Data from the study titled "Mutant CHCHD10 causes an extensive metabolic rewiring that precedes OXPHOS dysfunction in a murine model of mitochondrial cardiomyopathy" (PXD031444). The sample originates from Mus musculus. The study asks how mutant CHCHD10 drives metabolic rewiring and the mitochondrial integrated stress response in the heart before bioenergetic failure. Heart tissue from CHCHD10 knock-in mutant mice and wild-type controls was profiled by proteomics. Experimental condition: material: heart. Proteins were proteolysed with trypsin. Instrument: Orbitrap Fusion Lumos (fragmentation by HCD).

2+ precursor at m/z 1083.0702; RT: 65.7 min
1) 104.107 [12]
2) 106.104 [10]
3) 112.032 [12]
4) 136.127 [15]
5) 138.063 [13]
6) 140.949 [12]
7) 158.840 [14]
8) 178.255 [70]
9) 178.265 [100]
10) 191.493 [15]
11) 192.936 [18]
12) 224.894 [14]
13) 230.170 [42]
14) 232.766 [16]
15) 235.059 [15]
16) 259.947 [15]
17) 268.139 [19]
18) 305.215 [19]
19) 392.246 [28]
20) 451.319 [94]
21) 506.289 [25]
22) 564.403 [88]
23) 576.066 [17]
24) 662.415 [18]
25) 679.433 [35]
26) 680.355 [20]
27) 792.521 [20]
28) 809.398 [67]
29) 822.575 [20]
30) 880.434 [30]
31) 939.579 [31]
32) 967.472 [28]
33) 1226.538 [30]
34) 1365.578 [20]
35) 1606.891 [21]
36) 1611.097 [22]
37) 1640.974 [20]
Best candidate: (tmtpro)-SNSSEASSGDFLDLK(tmtpro) 0.99
Modified residues: a TMTpro tag on the N-terminus and a TMTpro tag on K15
Precursor error: +5.2 ppm
Matched intensity: 48%
Cleavages seen: 11 of 14
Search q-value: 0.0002
Protein match: Jupiter microtubule associated homolog 1 (Jpt1, P97825)
Position in protein: 85-99
Protein's organism: Mus musculus
Fragment ions: intact tag at 305.215 | b1 at 392.246 | y1 at 451.319 | b2 at 506.289 | y2 at 564.403 | y3 at 679.433 | b4 at 680.355 | y4 at 792.521 | b5 at 809.398 | b6 at 880.434 | y5 at 939.579 | b7 at 967.472 | b10 at 1226.538